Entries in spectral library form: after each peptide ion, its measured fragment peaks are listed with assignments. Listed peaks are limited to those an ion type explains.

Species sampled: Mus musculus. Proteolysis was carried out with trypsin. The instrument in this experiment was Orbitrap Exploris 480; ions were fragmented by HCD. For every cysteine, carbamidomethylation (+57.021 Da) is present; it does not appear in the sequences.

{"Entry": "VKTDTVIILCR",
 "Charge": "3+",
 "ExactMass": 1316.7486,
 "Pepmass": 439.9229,
 "peakList": [[112.0870, 100, "imm(R-17)"], [133.0432, 77, "imm(C(cam))"], [158.0927, 145, "y(1)-17"], [175.1189, 861, "y(1)"], [211.1438, 78, "b(2)-17"], [228.1704, 78, "b(2)"], [318.1236, 258, "y(2)-17"], [335.1489, 257, "y(2)"], [448.2346, 962, "y(3)"], [561.3176, 1000, "y(4)"], [626.3547, 102, "b(6)-18"], [644.3606, 177, "b(6)"], [674.4028, 485, "y(5)"]]}
Est. probability: 99%

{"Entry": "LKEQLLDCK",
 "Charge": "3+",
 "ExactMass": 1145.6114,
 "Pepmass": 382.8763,
 "peakList": [[129.1021, 1000, "y(1)-18"], [130.0863, 356, "y(1)-17"], [133.0429, 97, "imm(C(cam))"], [147.1126, 596, "y(1)"], [242.1861, 86, "b(2)"], [268.1309, 44, "y(4)^2+"], [289.1334, 70, "y(2)-18"], [290.1183, 82, "y(2)-17"], [307.1429, 684, "y(2)"], [389.1494, 44, "internal LDC"], [422.1712, 326, "y(3)"], [499.2882, 83, "b(4)"], [502.2367, 45, "internal LLDC"], [517.2687, 45, "y(8)^2+"], [535.2535, 238, "y(4)"], [648.3428, 57, "y(5)"]]}
Est. probability: 99%

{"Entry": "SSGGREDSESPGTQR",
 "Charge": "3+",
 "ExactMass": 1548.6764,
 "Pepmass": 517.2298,
 "peakList": [[112.0868, 39, "imm(R-17)"], [127.0868, 31, "internal PG-28"], [147.0762, 332, "a(2)"], [155.0812, 56, "internal PG"], [157.0608, 33, "b(2)-18"], [157.0974, 27, "internal SP-28"], [175.0715, 186, "b(2)"], [175.1183, 168, "y(1)"], [185.0923, 28, "internal SP"], [189.0876, 27, "internal SE-28"], [199.0717, 59, "internal SE-18"], [214.0797, 22, "b(3)-18"], [217.0804, 55, "internal SE"], [230.1135, 30, "internal TQ"], [270.6480, 99, "y(5)-18^2+"], [279.6532, 657, "y(5)^2+"], [286.1512, 50, "y(2)-17"], [303.1784, 26, "y(2)"], [323.1696, 74, "y(6)^2+"], [379.6630, 23, "b(8)-18^2+"], [404.2261, 85, "y(3)"], [443.2379, 56, "y(4)-18"], [461.2461, 499, "y(4)"], [540.2896, 29, "y(5)-18"], [541.2767, 72, "y(5)-17"], [558.2990, 1000, "y(5)"], [627.3184, 30, "y(6)-18"], [645.3299, 234, "y(6)"], [671.2716, 52, "b(7)-18"], [679.3043, 124, "y(13)-18^2+"], [688.3134, 534, "y(13)^2+"], [722.8208, 85, "y(14)-18^2+"], [731.8306, 133, "y(14)^2+"], [758.3056, 78, "b(8)-18"], [774.3658, 32, "y(7)"], [776.3104, 115, "b(8)"], [861.3998, 51, "y(8)"], [877.3588, 123, "a(9)"], [905.3588, 272, "b(9)"], [964.3943, 76, "a(10)"], [974.3822, 77, "b(10)-18"], [976.4319, 30, "y(9)"], [992.3832, 116, "b(10)"]]}
Est. probability: 99%

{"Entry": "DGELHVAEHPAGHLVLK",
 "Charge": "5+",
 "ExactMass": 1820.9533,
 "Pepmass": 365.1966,
 "peakList": [[110.0712, 1000, "imm(H)"], [129.1021, 273, "y(1)-18"], [130.0858, 196, "y(1)-17"], [145.0609, 47, "a(2)"], [147.1125, 273, "y(1)"], [155.0450, 42, "b(2)-18"], [260.1967, 200, "y(2)"], [278.8443, 196, "y(8)^3+"], [308.1708, 41, "internal HVA"], [338.1470, 39, "internal AEH"], [359.2650, 97, "y(3)"], [363.1789, 79, "internal HPAG"], [369.2348, 62, "y(7)^2+"], [379.2102, 38, "internal AGHL"], [417.7632, 180, "y(8)^2+"], [437.2143, 122, "internal GELH"], [469.9351, 37, "y(13)^3+"], [472.3488, 65, "y(4)"], [476.2626, 75, "internal PAGHL"], [575.3278, 67, "internal PAGHLV"], [586.3340, 45, "y(11)^2+"], [666.4276, 72, "y(6)"], [834.5244, 71, "y(8)"]]}
Est. probability: 99%